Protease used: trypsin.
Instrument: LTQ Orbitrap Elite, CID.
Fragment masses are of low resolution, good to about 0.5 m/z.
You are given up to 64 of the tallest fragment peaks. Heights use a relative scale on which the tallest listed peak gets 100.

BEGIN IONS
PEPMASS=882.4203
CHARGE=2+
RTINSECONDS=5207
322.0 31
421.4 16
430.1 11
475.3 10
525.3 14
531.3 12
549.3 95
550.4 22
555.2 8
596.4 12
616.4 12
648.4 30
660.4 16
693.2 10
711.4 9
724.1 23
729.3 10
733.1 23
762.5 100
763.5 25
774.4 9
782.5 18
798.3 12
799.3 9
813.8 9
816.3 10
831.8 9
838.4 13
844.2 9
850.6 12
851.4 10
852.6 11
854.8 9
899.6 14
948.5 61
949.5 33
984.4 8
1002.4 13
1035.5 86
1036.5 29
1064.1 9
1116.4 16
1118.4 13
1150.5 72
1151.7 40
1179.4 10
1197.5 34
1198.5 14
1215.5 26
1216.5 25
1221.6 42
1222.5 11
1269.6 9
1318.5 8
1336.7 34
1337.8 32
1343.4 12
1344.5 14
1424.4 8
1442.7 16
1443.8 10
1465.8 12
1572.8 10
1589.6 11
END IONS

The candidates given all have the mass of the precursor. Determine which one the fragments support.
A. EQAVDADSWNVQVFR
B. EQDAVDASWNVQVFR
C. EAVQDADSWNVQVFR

C. In terms of matched b and y ions, the counts are 18 for A, 17 for B and 20 for C.

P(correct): 99%
Interpreted peaks: 322.0 (y2), 421.4 (y3), 525.3 (b5-18), 531.3 (y4-18), 549.3 (y4), 550.4 (y4 iso1), 596.4 (b6-18), 648.4 (y5), 729.3 (b7), 733.1 (y12(2+)), 762.5 (y6), 763.5 (y6 iso1), 782.5 (y13(2+)), 798.3 (b8-18), 816.3 (b8), 948.5 (y7), 949.5 (y7 iso1), 984.4 (b9-18), 1002.4 (b9), 1035.5 (y8), 1036.5 (y8 iso1), 1116.4 (b10), 1150.5 (y9), 1151.7 (y9 iso1), 1197.5 (b11-18), 1215.5 (b11), 1216.5 (b11 iso1), 1221.6 (y10), 1222.5 (y10 iso1), 1336.7 (y11), 1337.8 (y11 iso1), 1442.7 (b13), 1443.8 (b13 iso1), 1572.8 (b14-17), 1589.6 (b14)